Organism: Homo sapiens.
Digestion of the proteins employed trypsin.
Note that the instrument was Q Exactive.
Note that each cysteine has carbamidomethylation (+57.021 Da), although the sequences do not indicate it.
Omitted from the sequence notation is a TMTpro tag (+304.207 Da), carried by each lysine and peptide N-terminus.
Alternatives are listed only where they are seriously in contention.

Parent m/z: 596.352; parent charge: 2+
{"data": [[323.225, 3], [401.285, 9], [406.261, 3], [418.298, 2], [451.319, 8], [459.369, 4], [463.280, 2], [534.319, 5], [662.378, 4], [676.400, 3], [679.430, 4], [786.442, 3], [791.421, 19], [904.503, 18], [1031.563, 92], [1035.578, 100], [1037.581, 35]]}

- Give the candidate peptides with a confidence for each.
  TGAQELLR
Estimated probability: 99%

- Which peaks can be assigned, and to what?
  791.421 (b5), 904.503 (b6), 401.285 (y3), 534.319 (b3), 662.378 (b4), 786.442 (y7), 406.261 (b1), 463.280 (b2)